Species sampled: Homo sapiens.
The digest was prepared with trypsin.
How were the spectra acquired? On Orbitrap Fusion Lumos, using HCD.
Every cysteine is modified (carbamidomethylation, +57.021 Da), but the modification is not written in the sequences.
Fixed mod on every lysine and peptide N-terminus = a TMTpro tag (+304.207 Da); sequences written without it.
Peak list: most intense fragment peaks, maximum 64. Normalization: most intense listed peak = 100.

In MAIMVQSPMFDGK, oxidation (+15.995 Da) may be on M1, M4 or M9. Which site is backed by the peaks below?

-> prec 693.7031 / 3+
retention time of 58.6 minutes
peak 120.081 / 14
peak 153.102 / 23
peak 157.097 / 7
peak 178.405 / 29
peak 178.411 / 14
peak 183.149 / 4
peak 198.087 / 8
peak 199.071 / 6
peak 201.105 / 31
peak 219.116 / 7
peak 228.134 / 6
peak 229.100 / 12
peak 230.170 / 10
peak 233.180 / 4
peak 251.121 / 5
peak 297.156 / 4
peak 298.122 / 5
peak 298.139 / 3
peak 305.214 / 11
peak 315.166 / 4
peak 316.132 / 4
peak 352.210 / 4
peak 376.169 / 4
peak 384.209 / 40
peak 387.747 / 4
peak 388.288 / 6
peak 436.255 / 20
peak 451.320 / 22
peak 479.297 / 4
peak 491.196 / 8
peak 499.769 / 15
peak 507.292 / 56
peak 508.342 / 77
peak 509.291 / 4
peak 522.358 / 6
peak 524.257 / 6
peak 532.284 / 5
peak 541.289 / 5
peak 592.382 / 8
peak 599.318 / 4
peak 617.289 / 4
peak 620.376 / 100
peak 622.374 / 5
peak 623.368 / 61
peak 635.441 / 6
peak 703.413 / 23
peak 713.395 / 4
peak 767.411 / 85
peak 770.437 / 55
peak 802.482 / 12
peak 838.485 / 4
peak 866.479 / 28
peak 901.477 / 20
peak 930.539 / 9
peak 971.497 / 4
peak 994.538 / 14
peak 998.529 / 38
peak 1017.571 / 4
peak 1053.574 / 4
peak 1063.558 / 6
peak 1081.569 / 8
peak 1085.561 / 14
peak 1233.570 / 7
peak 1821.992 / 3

Site assignment: M4 (MAIM[Oxidation]VQSPMFDGK). b(1) at 436.255, b(2) at 507.292 and b(3) at 620.376 can be matched with the modification on M4, but not with it on M1. With the modification on M4 there is a fit to b(4) at 767.411, b(5) at 866.479 and y(6) at 998.529; with it on M9 there is not.

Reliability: very strong
Assigned peaks: y(1) (451.320); y(2) (508.342); y(3) (623.368); y(4) (770.437); y(5) (901.477); y(6) (998.529); y(6) 2+ (499.769); y(7) (1085.561); b(1) (436.255); b(2) (507.292); b(3) (620.376); b(4) (767.411); b(5) (866.479); b(6) (994.538); b(7) (1081.569); b(4)-CH4SO (703.413); b(5)-CH4SO (802.482); b(6)-CH4SO (930.539); b(7)-CH4SO (1017.571); b(7)-H2O (1063.558); a(2) (479.297); a(3) (592.382); a(5) (838.485); a(7) (1053.574); int(PM-CO) (201.105); int(VQ) (228.134); int(PM) (229.100); int(VQS-H2O) (297.156); int(SPM-H2O) (298.122); int(VQS) (315.166); int(SPM) (316.132); int(PMF) (376.169); int(PMFD) (491.196); imm F (120.081); whole tag (305.214)